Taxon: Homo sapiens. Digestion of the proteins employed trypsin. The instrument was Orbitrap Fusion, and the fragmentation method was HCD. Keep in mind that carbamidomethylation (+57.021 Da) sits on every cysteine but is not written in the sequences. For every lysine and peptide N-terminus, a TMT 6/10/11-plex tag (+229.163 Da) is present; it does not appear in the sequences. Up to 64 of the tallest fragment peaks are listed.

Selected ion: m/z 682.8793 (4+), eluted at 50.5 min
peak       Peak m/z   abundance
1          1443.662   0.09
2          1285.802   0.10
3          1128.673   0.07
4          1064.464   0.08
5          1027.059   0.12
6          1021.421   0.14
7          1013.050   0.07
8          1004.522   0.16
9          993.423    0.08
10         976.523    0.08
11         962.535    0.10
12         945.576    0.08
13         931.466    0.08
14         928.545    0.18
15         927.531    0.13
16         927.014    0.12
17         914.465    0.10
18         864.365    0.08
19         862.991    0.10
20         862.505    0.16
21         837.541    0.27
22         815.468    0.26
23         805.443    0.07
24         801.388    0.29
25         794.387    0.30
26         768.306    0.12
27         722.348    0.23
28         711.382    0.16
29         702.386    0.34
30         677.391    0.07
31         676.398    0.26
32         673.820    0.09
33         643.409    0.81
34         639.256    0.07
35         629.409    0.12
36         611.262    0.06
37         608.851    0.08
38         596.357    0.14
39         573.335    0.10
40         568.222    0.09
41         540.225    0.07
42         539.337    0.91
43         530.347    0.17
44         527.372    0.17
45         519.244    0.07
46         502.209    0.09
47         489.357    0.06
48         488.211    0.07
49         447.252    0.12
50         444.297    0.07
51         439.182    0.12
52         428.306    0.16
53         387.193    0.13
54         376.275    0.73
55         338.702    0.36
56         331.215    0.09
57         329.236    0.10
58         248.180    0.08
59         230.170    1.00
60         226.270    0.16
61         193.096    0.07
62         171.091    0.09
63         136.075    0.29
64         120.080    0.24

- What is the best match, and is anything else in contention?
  {"TLEELLKPPEDEAEHYK": 0.99}

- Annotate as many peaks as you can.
  136.075 = immonium Y, 230.170 = cleaved tag, 331.215 = b1, 338.702 = y3(2+), 376.275 = y1, 439.182 = internal PPED, 444.297 = b2, 539.337 = y2, 568.222 = internal PPEDE, 573.335 = b3, 639.256 = internal PPEDEA, 643.409 = b7(2+), 673.820 = y9(2+), 676.398 = y3, 702.386 = b4, 722.348 = y10(2+), 805.443 = y4, 815.468 = b5, 862.505 = b11(2+), 927.014 = b12(2+), 928.545 = b6, 962.535 = b13(2+), 1027.059 = b14(2+), 1285.802 = b7

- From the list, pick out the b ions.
  b1, b2, b3, b4, b5, b6, b7, b11, b12, b13 and b14.